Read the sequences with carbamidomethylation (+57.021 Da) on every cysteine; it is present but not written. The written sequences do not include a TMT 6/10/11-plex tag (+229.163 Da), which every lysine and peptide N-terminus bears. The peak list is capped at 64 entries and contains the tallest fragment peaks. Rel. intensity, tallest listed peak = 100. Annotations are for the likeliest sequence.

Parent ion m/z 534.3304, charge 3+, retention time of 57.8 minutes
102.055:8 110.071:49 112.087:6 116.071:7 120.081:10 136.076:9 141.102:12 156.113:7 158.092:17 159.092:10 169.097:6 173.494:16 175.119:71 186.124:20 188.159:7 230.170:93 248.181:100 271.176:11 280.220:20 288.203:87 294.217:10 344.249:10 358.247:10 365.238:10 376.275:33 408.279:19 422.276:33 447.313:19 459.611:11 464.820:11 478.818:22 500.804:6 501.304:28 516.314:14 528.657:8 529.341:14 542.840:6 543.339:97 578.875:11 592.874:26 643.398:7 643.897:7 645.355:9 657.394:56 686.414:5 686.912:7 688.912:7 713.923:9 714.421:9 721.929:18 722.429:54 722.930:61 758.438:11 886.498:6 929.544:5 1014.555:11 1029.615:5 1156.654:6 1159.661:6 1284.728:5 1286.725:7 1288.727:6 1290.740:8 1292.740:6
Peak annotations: b5²⁺ at 543.339, intact tag at 230.170, y2 at 288.203, y1 at 175.119, b7²⁺ at 657.394, b3²⁺ at 422.276, b6²⁺ at 592.874, b4²⁺ at 478.818, y1-NH3 at 158.092, y4 at 516.314, y6 at 758.438, y2-NH3 at 271.176, y8 at 1014.555, b2²⁺ at 358.247, b1²⁺ at 294.217, y5 at 645.355, E immonium at 102.055, precursor-NH3³⁺ at 528.657, y7 at 886.498, R-NH3 immonium at 112.087
Peptide call: KQQLEVELR, 0.99
Modified residues: only the fixed ones
Elemental formula: C65[13C]8H127N17[15N]2O20
Explained intensity: 47%
Cleavages seen: 8 of 8
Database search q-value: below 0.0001
Neutral mass: 1599.969 Da
Residues the ladder does not order: none

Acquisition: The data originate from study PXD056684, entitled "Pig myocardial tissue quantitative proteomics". organism=Sus scrofa domesticus. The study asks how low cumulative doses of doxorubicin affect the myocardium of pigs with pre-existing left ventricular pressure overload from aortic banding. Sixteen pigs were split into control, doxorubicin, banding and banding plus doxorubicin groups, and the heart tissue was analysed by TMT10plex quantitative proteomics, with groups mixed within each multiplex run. Recorded for this sample: strain: Large White; material: myocardial tissue. Proteolytic enzyme: trypsin. The mass spectrometer used was Orbitrap Fusion, with HCD as the fragmentation method.